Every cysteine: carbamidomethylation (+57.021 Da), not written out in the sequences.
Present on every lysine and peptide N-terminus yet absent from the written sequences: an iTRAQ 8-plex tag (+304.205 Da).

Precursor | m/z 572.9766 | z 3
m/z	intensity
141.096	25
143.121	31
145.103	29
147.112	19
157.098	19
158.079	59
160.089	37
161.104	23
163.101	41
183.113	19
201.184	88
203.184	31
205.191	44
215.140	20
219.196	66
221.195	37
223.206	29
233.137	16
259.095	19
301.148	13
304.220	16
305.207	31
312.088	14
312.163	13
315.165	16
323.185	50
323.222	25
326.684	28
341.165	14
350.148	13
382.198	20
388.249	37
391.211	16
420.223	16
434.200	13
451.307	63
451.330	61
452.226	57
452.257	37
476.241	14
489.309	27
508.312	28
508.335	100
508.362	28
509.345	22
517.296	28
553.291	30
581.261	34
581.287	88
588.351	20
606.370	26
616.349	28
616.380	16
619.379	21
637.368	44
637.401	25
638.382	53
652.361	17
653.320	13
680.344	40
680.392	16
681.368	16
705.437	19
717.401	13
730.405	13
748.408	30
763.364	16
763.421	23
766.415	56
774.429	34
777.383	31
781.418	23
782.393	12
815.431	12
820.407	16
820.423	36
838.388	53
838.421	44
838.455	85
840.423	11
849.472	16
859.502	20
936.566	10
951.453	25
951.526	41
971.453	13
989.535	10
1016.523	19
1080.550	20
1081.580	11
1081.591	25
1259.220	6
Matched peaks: 451.307 [y1], 508.335 [y2], 637.368 [y3], 766.415 [y4], 452.257 [b1], 581.287 [b2], 680.344 [b3], 781.418 [b4], 838.421 [b5], 951.526 [b6], 1080.550 [b7], 619.379 [y3-H2O], 748.408 [y4-H2O], 717.401 [b4-CH4SO], 774.429 [b5-CH4SO], 820.423 [b5-H2O], 553.291 [a2], 652.361 [a3]
Peptide call: M[Oxidation]EVTGLEEGK
Est. probability: 99%
Mods: oxidation on M1
Elemental formula: C59[13C]14H125N17[15N]2O25S
Cleavages seen: 9 of 9
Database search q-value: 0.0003

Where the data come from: Organism(s): Felis catus. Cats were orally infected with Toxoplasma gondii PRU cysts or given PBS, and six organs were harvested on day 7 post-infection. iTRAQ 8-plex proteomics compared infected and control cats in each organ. Peptides were generated by digestion with trypsin. Source instrument: TripleTOF 5600.